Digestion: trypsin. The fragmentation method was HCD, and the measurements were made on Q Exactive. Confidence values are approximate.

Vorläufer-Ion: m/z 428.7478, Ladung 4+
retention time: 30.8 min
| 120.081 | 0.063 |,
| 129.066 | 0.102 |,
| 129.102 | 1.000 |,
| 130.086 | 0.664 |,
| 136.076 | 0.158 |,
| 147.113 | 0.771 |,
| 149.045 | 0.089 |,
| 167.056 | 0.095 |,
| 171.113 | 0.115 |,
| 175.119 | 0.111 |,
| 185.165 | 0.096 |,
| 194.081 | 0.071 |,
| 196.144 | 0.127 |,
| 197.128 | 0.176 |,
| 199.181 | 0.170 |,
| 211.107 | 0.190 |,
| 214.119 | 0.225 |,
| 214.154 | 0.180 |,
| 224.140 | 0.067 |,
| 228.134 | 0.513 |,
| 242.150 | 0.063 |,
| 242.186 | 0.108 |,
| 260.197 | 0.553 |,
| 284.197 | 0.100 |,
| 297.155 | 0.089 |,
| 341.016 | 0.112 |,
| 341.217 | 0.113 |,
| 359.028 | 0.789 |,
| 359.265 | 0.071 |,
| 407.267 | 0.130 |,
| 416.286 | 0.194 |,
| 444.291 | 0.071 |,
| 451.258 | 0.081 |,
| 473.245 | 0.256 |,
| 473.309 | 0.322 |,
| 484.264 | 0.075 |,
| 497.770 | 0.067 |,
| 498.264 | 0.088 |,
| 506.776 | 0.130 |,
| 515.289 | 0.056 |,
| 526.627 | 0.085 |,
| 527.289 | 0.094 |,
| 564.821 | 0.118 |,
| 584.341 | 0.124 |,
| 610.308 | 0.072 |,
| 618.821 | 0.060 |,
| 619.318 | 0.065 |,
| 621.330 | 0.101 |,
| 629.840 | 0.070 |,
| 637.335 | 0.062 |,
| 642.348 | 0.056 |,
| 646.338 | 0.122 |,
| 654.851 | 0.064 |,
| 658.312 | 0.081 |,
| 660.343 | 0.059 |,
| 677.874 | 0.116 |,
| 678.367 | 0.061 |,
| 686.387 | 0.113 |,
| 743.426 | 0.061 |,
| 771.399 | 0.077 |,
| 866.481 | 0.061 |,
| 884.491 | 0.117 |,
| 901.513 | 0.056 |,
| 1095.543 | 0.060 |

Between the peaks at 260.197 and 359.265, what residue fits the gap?
The residue mass of valine (V) is 99.068, which matches the gap of 99.068.

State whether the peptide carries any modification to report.
No reportable modification.

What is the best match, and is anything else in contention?
VQIIKRDEEQGGVLK
Estimated confidence: 99%

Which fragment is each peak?
147.11 y1+ | 260.20 y2+ | 359.27 y3+ | 416.29 y4+ | 473.31 y5+ | 629.84 y11++ | 686.39 y12++ | 228.13 b2+ | 341.22 b3+ | 129.10 y1-H2O+ | 130.09 y1-NH3+ | 242.19 y2-H2O+ | 584.34 y6-NH3+ | 621.33 y11-NH3++ | 677.87 y12-NH3++ | 211.11 b2-NH3+ | 214.12 internal GGV

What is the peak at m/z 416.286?
You are looking at y4+ at m/z 416.286, which corresponds to the last 4 residues (GVLK), charge 1+.

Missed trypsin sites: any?
Cleavage was missed after K5 and R6, for a total of 2.